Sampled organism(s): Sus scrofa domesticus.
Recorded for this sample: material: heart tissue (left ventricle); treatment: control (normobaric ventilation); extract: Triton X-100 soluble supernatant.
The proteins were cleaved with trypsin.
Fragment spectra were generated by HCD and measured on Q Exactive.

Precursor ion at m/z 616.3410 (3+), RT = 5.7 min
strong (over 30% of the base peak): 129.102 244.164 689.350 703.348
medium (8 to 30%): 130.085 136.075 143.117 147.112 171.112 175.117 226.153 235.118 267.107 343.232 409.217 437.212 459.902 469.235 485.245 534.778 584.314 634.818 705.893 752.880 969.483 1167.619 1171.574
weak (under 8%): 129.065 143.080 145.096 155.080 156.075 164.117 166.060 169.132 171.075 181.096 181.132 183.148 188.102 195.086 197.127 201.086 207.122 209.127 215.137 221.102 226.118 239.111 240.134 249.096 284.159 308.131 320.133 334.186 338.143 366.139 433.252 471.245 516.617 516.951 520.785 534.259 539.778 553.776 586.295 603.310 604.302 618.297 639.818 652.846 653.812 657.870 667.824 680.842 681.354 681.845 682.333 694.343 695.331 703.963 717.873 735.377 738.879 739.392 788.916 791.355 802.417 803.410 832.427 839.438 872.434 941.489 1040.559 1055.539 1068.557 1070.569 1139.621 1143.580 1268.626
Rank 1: VAEHPPRPASEPHVVPK - 90%
Molecular formula: C83H131N25O23 | Calculated mass: 1845.9850 Da | Mass error: +8.8 ppm | Explained intensity: 51% | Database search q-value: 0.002 | Residues whose order the peaks leave open: V1-A2, P6-E11
Fragment ions:
- 129.10: y1-H2O
- 130.09: y1-NH3
- 143.12: a2
- 147.11: y1
- 171.11: b2
- 226.15: y2-H2O
- 244.16: y2
- 320.13: int(AEH-H2O)
- 334.19: int(PHV)
- 338.14: int(AEH)
- 343.23: y3
- 409.22: a4
- 433.25: int(PHVV)
- 437.21: b4
- 516.62: y14³⁺
- 534.26: b5
- 586.30: b11²⁺
- 634.82: b12²⁺
- 694.34: b13-H2O²⁺
- 703.35: b13²⁺
- 705.89: y13²⁺
- 752.88: b14²⁺
- 802.42: b15²⁺
- 1143.58: a11
- 1171.57: b11
- 1268.63: b12